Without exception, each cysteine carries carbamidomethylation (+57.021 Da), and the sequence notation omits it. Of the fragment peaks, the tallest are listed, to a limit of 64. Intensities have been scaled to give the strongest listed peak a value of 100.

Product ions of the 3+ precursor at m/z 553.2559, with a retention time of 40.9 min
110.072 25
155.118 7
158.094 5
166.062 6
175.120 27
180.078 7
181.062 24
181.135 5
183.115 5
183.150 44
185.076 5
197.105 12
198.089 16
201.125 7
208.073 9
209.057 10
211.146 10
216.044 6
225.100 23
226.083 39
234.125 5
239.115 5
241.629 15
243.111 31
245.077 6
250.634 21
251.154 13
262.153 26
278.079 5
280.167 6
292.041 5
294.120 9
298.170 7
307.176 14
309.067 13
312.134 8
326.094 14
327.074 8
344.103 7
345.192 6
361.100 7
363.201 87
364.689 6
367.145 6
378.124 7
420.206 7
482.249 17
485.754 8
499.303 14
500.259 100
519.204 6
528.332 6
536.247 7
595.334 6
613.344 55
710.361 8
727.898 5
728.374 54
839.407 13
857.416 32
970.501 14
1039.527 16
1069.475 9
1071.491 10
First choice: (+43.01)-NCPICLEDIHTSR - secure, 99%
Mods: carbamylation on the N-terminus
Precursor error: +6.7 ppm
Explained intensity: 62%
Bond coverage: 8 of 12
Protein match: RING finger and CHY zinc finger domain-containing protein 1 (RCHY1, Q96PM5)
Residues the ladder does not order: N1-C5
Identified fragments: 500.259 y4 | 363.201 y3 | 613.344 y5 | 728.374 y6 | 183.150 internal-PI-CO | 857.416 y7 | 175.120 y1 | 262.153 y2 | 110.072 Imm-H | 250.634 y4++ | 482.249 y4-H2O | 241.629 y4-H2O++ | 970.501 y8 | 307.176 y5++ | 251.154 internal-IH | 839.407 y7-H2O | 211.146 internal-PI | 710.361 y6-H2O | 485.754 y8++ | 298.170 y5-H2O++ | 420.206 y7-H2O++ | 595.334 y5-H2O | 345.192 y3-H2O | 245.077 internal-ED | 364.689 y6++ | 158.094 y1-NH3 | 239.115 internal-HT

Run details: Taxonomy: Homo sapiens. Method used for fragmentation: HCD.